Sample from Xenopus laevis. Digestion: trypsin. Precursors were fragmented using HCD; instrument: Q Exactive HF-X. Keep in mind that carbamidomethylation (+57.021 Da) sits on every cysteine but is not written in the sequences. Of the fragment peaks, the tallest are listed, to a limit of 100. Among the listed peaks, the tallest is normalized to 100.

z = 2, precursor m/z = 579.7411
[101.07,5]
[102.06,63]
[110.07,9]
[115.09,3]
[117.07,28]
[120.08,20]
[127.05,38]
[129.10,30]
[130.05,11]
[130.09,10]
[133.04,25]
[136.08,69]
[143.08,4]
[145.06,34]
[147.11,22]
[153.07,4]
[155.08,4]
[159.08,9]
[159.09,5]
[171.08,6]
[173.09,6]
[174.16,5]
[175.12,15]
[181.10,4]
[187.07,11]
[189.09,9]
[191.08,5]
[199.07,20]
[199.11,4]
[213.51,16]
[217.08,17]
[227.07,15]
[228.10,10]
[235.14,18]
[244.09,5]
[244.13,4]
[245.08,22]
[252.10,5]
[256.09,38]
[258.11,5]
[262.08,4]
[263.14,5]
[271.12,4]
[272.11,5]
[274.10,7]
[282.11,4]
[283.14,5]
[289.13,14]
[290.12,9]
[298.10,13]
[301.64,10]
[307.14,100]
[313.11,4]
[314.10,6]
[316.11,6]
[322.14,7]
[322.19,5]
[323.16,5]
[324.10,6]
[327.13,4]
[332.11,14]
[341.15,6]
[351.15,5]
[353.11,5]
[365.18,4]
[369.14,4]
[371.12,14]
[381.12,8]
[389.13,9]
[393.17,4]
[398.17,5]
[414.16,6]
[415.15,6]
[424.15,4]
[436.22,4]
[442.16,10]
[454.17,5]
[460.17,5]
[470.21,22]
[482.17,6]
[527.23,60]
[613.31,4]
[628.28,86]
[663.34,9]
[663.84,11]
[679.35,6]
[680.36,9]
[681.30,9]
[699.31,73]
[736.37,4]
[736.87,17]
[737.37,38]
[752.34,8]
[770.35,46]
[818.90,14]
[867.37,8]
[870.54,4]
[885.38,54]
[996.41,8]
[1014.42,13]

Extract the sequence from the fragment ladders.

Precursor neutral mass is 1157.468 Da (m/z 579.7411, charge state 2+).

With water plus a proton (19.018) as the starting point, the y ladder from the C-terminus reads:
y1 147.11: +128.09 = K
y2 307.14: +160.03 = C(+57.02)
y3 470.21: +163.07 = Y
y4 527.23: +57.02 = G
y5 628.28: +101.05 = T
y6 699.31: +71.03 = A
y7 770.35: +71.04 = A
y8 885.38: +115.03 = D
y9 1014.42: +129.04 = E
Remainder from the last y ion to MH+: 144.05 = a gap that could be G + S

The b ladder begins at 1.007 (a proton) and is read from the N-terminus:
b2 145.06: +144.05 = a gap that could be G + S
b3 274.10: +129.04 = E
b4 389.13: +115.03 = D
b5 460.17: +71.04 = A

These steps get as far as [144.05 Da]EDAATGYCK, leaving the gaps open.

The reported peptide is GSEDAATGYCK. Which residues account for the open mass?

GS accounts for the 144.05 gap (calc. 144.053).
Whole peptide: calculated 1157.466 Da, measured 1157.468.

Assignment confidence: 99%
Fragment assignments:
147.11,y1 +K
307.14,y2 +C
470.21,y3 +Y
527.23,y4 +G
628.28,y5 +T
699.31,y6 +A
770.35,y7 +A
885.38,y8 +D
1014.42,y9 +E
145.06,b2 +GS
274.10,b3 +E
389.13,b4 +D
460.17,b5 +A
129.10,y1-H2O
130.09,y1-NH3
289.13,y2-H2O
290.12,y2-NH3
681.30,y6-H2O
752.34,y7-H2O
867.37,y8-H2O
996.41,y9-H2O
127.05,b2-H2O
256.09,b3-H2O
371.12,b4-H2O
442.16,b5-H2O
117.07,a2
115.09,int AA-CO
143.08,int AA
155.08,int AT-H2O
159.08,int TG
173.09,int AT
187.07,int DA
189.09,int SE-CO
199.07,int SE-H2O
217.08,int SE
227.07,int ED-H2O
244.13,int AAT
245.08,int ED
258.11,int DAA
298.10,int EDA-H2O
314.10,int SED-H2O
316.11,int EDA
322.14,int TGY
324.10,int YC
332.11,int SED
381.12,int GYC
393.17,int ATGY
482.17,int TGYC
102.06,immonium E
133.04,immonium C(cam)
136.08,immonium Y